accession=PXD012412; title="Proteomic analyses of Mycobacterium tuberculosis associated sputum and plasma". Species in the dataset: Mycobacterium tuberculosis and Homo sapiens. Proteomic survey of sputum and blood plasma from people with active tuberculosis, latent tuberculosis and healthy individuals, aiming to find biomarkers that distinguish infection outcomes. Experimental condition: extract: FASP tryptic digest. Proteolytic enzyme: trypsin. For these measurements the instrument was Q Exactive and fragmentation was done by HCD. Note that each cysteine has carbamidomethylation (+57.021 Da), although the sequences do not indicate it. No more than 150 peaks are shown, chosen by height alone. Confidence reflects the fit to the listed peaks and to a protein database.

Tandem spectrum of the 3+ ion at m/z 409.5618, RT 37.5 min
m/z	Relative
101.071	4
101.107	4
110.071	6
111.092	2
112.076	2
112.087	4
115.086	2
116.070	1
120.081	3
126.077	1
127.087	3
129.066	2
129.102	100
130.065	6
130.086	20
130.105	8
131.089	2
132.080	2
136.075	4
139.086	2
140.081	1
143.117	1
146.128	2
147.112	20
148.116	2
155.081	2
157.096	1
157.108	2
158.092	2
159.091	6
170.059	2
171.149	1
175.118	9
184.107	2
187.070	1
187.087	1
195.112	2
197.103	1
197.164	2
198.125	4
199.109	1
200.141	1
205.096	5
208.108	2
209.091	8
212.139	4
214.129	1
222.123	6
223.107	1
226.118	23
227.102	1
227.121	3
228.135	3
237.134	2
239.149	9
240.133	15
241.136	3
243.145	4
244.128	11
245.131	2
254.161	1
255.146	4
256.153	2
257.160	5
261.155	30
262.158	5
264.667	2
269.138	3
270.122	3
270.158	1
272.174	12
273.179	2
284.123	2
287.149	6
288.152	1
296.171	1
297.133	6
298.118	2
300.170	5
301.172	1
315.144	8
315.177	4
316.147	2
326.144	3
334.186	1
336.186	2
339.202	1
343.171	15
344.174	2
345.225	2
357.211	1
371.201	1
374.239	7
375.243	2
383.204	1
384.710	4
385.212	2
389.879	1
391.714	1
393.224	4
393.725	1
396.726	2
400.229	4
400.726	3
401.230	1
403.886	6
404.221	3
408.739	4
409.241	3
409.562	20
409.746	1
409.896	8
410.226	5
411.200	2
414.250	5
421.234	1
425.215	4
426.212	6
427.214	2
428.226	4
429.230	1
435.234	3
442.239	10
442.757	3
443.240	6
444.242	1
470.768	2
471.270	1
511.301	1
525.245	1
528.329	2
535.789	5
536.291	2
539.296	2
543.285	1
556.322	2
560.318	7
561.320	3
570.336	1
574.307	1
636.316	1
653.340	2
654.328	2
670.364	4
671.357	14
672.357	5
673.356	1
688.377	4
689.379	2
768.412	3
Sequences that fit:
1. RTGLGAPGRDAR [fairly high, 90%]
Molecular formula: C49H87N21O16
Calculated mass: 1225.6640 Da
Backbone bonds with an ion: 6 of 11
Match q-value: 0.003
Organism: Homo sapiens
Observed mass: 1225.664 Da
Marked peaks: 112.087 -> imm R-NH3, 157.108 -> y1-H2O, 158.092 -> b3++, 175.118 -> y1, 243.145 -> b5++, 315.177 -> b3, 336.186 -> y6++, 343.171 -> y3-H2O, 344.174 -> y3-H2O isotope, 403.886 -> precursor-NH3+++, 404.221 -> precursor-NH3+++ isotope, 409.562 -> precursor+++, 409.896 -> precursor+++ isotope, 410.226 -> precursor+++ 2nd isotope, 535.789 -> y11++, 536.291 -> y11++ isotope, 539.296 -> b6-NH3, 556.322 -> b6, 574.307 -> y5, 653.340 -> y6-H2O, 654.328 -> y6-NH3, 671.357 -> y6, 672.357 -> y6 isotope, 673.356 -> y6 2nd isotope